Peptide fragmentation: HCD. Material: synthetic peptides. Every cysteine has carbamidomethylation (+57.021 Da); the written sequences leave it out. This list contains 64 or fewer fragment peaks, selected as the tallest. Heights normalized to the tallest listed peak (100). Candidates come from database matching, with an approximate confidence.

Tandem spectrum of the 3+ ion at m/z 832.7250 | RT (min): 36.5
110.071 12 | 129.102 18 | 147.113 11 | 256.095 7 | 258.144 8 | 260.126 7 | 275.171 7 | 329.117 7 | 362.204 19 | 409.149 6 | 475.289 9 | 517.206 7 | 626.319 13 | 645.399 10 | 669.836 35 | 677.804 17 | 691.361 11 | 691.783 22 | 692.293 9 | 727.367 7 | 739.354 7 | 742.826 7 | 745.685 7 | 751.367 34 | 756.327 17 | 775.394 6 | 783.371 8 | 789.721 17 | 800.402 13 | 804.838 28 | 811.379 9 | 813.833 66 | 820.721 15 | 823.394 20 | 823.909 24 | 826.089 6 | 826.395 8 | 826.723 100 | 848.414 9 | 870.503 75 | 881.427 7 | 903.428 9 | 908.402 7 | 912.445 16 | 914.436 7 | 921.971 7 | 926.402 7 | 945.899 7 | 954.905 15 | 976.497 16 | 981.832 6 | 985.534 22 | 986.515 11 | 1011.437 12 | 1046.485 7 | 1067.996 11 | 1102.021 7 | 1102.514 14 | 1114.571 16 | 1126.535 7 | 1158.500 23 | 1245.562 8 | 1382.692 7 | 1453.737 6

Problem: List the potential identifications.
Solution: EDGGWKQLEDSHEDPQGLLSQK
Confidence: very strong, 99%

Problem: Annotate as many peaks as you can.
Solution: 147.113 y(1) +K, 275.171 y(2) +Q, 362.204 y(3) +S, 475.289 y(4) +L, 645.399 y(6) +GL, 870.503 y(8) +PQ, 985.534 y(9) +D, 1114.571 y(10) +E, 626.319 y(11)++ +H, 669.836 y(12)++ +S, 848.414 y(15)++ +LED, 912.445 y(16)++ +Q, 976.497 y(17)++ +K, 1126.535 y(20)++ +GGW, 751.367 y(20)+++, 914.436 b(8), 1158.500 b(10) +ED, 1245.562 b(11) +S, 756.327 b(13)++ +HE, 813.833 b(14)++ +D, 926.402 b(16)++ +PQ, 954.905 b(17)++ +G, 1011.437 b(18)++ +L, 1067.996 b(19)++ +L, 129.102 y(1)-H2O, 258.144 y(2)-NH3, 783.371 y(14)-NH3++, 903.428 y(16)-H2O++, 804.838 b(14)-H2O++, 945.899 b(17)-H2O++, 1102.514 b(20)-H2O++, 826.723 precursor-H2O+++, 110.071 Imm-H